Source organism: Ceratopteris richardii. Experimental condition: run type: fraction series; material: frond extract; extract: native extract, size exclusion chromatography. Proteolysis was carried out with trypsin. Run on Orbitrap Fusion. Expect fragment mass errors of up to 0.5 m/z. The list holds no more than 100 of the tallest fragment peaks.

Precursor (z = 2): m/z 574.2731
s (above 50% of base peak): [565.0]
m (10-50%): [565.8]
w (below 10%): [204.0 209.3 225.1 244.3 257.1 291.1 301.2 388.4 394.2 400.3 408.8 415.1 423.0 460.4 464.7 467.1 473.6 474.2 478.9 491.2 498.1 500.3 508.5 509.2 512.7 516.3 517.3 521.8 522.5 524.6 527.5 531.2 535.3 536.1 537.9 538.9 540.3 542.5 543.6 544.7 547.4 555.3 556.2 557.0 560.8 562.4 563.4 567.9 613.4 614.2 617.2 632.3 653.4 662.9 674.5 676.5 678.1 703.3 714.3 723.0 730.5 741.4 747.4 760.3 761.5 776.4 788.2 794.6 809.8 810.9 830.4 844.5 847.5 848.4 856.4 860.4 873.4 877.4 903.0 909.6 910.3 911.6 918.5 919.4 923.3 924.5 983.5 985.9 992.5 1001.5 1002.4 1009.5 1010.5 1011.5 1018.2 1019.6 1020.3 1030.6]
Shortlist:
- HSYEDQIQK: near certain, 99%
Modified residues: none; Elemental formula: C49H74N14O18; Calculated monoisotopic mass: 1146.5306 Da; Explained intensity: 33%; Backbone bonds with an ion: 4 of 8; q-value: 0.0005; Protein match: Histidine decarboxylase (KP509_19G035700, A0A8T2SJ70); Neutral mass: 1146.532 Da
Assigned peaks:
y4	516.3
p-H2O²⁺	565.0
y5-H2O	613.4
b5	632.3
b7	873.4
y7	923.3
y7 isotope	924.5
y8	1010.5
y8 isotope	1011.5